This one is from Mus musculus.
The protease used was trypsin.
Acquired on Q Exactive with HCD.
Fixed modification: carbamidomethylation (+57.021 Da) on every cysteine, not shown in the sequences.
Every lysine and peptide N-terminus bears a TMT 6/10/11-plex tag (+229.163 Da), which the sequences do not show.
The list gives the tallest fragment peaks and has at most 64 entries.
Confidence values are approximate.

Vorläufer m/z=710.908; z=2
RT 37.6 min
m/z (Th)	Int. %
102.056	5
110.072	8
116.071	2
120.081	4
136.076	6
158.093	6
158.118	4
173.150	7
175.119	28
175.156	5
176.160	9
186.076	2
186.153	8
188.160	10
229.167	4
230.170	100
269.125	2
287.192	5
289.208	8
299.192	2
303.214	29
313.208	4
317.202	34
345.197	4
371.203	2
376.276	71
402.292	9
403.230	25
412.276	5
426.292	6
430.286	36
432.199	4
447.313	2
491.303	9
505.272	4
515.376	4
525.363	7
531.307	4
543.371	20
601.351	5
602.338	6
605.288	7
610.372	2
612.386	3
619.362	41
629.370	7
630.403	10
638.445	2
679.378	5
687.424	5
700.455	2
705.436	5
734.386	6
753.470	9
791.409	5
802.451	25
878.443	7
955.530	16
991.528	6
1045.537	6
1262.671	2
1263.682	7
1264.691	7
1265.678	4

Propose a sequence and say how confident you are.
SLLSGN[+0.9840]QDK
How sure: almost certain

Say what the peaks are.
intact tag = 230.170, a1 = 289.208, b1 = 317.202, y1 = 376.276, a2 = 402.292, b2-H2O = 412.276, b2 = 430.286, y2 = 491.303, a3 = 515.376, b3-H2O = 525.363, b3 = 543.371, y3-H2O = 601.351, y3-NH3 = 602.338, b4-H2O = 612.386, y3 = 619.362, b4 = 630.403, b5 = 687.424, y4 = 734.386, y5 = 791.409, b6 = 802.451, y6 = 878.443, y7 = 991.528, b8 = 1045.537

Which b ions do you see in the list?
b1, b2, b3, b4, b5, b6 and b8.

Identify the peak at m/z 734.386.
That's y4 at m/z 734.386, in other words the last 4 residues (NQDK), charge 1+.

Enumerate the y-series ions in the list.
y1, y2, y3, y4, y5, y6 and y7.